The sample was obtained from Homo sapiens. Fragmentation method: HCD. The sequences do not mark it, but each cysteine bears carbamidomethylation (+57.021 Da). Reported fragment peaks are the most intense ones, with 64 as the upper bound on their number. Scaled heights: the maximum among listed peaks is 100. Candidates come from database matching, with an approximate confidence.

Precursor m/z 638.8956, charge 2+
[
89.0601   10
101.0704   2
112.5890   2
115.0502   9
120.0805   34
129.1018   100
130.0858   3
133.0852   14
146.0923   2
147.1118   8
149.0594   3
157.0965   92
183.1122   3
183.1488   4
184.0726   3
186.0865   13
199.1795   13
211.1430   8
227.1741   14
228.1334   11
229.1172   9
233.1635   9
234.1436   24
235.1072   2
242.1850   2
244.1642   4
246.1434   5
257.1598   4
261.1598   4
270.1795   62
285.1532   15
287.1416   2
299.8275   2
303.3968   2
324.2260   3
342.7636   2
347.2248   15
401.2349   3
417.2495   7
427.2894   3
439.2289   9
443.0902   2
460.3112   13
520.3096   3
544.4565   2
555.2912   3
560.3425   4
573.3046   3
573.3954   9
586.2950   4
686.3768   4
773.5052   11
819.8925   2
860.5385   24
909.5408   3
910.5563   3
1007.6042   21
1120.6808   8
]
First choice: (+43.01)-ILFSSLILISK [very strong]
Mods: carbamylation on the N-terminus
Chemical formula: C61H105N13O16
Protein match: Exportin-2 (CSE1L, P55060)
Taxon: Homo sapiens
Measured neutral mass: 1275.777 Da
Stretches of unproven order: S5-L6
Labelled peaks:
[
89.0601   10 ?
101.0704   2 ?
112.5890   2 ?
115.0502   9 ?
120.0805   34 F immonium
129.1018   100 a1
130.0858   3 y1-NH3
133.0852   14 ?
146.0923   2 ?
147.1118   8 y1
149.0594   3 ?
157.0965   92 b1
183.1122   3 ?
183.1488   4 ?
184.0726   3 ?
186.0865   13 ?
199.1795   13 int(LI-CO)
211.1430   8 ?
227.1741   14 int(LI)
228.1334   11 ?
229.1172   9 ?
233.1635   9 int(LF-CO)
234.1436   24 y2
235.1072   2 int(FS)
242.1850   2 a2
244.1642   4 ?
246.1434   5 ?
257.1598   4 ?
261.1598   4 int(LF)
270.1795   62 b2
285.1532   15 ?
287.1416   2 ?
299.8275   2 ?
303.3968   2 ?
324.2260   3 ?
342.7636   2 ?
347.2248   15 y3
401.2349   3 int(SSLI)
417.2495   7 b3
427.2894   3 int(SLIL)
439.2289   9 ?
443.0902   2 ?
460.3112   13 y4
520.3096   3 ?
544.4565   2 ?
555.2912   3 ?
560.3425   4 ?
573.3046   3 b5-H2O
573.3954   9 y5
586.2950   4 ?
686.3768   4 b6-H2O
773.5052   11 y7
819.8925   2 ?
860.5385   24 y8
909.5408   3 ?
910.5563   3 ?
1007.6042   21 y9
1120.6808   8 y10
]